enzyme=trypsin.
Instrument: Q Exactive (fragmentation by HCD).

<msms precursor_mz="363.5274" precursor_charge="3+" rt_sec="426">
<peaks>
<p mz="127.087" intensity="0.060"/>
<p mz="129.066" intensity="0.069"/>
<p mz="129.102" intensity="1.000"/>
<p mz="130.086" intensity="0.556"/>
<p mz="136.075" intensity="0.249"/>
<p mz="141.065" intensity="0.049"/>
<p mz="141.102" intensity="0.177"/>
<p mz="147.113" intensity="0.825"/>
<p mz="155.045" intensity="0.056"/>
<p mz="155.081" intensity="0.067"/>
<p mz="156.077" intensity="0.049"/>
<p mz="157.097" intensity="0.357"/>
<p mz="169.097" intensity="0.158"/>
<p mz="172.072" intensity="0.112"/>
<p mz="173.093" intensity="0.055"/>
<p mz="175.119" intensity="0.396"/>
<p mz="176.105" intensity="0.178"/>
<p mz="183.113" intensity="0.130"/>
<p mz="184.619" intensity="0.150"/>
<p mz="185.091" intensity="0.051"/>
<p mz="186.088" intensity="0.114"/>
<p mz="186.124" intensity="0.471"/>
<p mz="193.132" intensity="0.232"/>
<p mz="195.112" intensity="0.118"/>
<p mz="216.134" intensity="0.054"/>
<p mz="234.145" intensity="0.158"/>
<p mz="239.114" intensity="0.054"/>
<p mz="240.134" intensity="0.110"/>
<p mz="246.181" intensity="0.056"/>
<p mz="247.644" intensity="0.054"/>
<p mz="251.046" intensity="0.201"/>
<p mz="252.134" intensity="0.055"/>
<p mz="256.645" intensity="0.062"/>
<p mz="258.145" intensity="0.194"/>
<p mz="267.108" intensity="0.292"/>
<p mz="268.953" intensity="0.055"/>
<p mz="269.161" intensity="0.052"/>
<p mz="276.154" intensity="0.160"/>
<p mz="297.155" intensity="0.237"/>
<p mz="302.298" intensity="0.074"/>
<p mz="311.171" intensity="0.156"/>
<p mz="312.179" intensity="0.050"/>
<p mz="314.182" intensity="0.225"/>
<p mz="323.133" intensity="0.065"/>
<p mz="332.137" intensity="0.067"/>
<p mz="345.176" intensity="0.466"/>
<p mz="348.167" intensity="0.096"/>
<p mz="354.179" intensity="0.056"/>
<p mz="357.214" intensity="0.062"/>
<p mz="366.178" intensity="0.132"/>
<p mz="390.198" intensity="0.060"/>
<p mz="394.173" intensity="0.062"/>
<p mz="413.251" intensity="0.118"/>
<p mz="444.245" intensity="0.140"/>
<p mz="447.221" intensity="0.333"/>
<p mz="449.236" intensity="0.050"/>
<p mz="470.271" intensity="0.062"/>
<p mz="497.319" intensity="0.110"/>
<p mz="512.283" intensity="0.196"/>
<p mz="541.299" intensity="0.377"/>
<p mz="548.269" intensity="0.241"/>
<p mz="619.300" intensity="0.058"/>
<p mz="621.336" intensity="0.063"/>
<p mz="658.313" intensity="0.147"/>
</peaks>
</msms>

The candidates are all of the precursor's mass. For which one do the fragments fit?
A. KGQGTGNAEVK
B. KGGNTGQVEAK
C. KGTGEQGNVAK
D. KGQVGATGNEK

Answer: D (KGQVGATGNEK). Per candidate, the matched b and y ions number 4 for A, 2 for B, 4 for C and 10 for D.

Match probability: 99%
Fragment ions: 129.102 = y_1-H2O, 130.086 = y_1-NH3, 147.113 = y_1, 169.097 = b_2-NH3, 186.124 = b_2, 258.145 = y_2-H2O, 276.154 = y_2, 297.155 = b_3-NH3, 314.182 = b_3, 390.198 = y_3, 413.251 = b_4, 447.221 = y_4, 470.271 = b_5, 548.269 = y_5, 619.300 = y_6, 658.313 = y_7-H2O